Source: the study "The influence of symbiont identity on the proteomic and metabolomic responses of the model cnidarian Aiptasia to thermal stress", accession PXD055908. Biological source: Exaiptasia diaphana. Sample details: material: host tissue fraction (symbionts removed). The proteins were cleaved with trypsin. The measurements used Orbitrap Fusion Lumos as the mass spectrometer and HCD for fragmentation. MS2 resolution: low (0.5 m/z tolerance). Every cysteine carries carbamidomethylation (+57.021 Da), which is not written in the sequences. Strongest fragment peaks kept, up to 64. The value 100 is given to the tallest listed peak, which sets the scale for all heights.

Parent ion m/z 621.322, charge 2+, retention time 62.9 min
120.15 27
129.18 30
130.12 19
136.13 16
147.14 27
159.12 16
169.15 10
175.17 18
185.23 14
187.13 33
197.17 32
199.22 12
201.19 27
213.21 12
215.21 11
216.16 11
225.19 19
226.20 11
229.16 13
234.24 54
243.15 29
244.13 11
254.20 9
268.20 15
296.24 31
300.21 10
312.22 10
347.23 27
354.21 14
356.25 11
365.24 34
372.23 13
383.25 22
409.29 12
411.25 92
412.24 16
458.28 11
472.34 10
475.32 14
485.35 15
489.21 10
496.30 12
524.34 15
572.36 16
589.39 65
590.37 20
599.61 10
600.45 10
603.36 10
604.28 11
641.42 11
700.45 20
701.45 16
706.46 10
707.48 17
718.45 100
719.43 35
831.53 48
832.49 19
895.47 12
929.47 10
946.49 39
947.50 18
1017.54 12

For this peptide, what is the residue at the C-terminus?
Residue: lysine (K).

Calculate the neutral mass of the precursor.
That works out to 1240.629 Da: (m/z − 1.00728) × 2.

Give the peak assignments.
129.18 → y1-H2O
147.14 → y1
197.17 → a2
216.16 → y2-H2O
225.19 → b2
234.24 → y2
268.20 → a3
296.24 → b3
347.23 → y3
383.25 → a4
411.25 → b4
412.24 → b4 iso1
458.28 → y4-NH3
475.32 → y4
524.34 → b5
572.36 → y5-NH3
589.39 → y5
590.37 → y5 iso1
700.45 → y6-H2O
718.45 → y6
719.43 → y6 iso1
831.53 → y7
832.49 → y7 iso1
895.47 → b8
929.47 → y8-NH3
946.49 → y8
947.50 → y8 iso1
1017.54 → y9

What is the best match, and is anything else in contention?
1. [Gln->pyro-Glu]-QLADLENQLSK (very strong)